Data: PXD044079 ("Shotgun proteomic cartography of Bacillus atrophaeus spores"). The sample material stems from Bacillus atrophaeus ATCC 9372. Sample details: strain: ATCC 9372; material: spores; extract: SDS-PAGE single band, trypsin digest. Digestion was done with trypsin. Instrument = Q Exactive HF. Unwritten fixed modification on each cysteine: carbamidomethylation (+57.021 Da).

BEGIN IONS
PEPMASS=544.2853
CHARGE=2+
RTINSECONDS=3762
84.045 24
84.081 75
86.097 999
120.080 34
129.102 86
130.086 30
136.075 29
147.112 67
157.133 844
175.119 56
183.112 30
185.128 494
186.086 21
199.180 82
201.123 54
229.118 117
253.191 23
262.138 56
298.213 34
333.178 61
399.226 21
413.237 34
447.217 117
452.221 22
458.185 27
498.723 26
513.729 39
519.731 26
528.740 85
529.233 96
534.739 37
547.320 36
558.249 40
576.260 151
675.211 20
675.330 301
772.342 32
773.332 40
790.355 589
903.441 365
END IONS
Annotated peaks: immonium L/I 86.097; a2 157.133; y7 790.355; b2 185.128; y8 903.441; y6 675.330; y5 576.260; y4 447.217; internal ID 229.118; y1-H2O 129.102; immonium K-NH3 84.081; y1 147.112; y3 333.178; y2 262.138; internal ID-CO 201.123; y5-H2O 558.249; y7-NH3 773.332; b4 413.237; b3 298.213; y7-H2O 772.342; y1-NH3 130.086; internal DVEN 458.185; immonium E-H2O 84.045; y8²⁺ 452.221; internal NA 186.086
Best hit: ALIDVENADK, 0.99
Modifications: none
Formula: C46H78N12O18
Backbone bonds with an ion: 8 of 9
Protein: FeS assembly protein SufD (BATR1942_14265, A0ABM5M137)
Location: 81-90
Taxon: Bacillus atrophaeus
Neutral mass: 1086.556 Da